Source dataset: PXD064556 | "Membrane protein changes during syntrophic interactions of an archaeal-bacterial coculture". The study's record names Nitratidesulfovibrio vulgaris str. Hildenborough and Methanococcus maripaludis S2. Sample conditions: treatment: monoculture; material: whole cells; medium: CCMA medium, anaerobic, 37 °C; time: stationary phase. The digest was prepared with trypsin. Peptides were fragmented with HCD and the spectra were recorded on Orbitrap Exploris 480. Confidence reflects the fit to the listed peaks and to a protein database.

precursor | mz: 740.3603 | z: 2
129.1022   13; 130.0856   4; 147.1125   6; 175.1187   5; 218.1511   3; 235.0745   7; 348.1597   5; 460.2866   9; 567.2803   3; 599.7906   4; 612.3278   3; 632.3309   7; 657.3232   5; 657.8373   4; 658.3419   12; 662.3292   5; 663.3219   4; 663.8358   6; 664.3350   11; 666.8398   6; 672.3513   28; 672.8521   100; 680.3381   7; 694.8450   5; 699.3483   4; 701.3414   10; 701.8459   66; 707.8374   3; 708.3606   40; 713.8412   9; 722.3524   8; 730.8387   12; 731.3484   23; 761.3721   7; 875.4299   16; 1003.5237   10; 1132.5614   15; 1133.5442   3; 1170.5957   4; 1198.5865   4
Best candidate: M[+15.9949]SIEKNEGDVVSR 99%
Modified residues: oxidation on M1; Chemical formula: C59H102N18O24S; Precursor mass error: +1.7 ppm; Bonds covered: 9 of 12; Source protein: Type 2 DNA topoisomerase 6 subunit B (top6B, Q6LYK2); Observed mass: 1478.706 Da; Order taken from the database: G8-D9, V10-S12
Labelled peaks: 175.1187 (y1); 235.0745 (b2); 348.1597 (b3); 460.2866 (y4); 632.3309 (y6); 657.8373 (y12-H2O²⁺); 666.8398 (y12²⁺); 701.3414 (b6-H2O); 708.3606 (parent-CH4SO²⁺); 731.3484 (parent-H2O²⁺); 761.3721 (y7); 875.4299 (y8); 1003.5237 (y9); 1132.5614 (y10)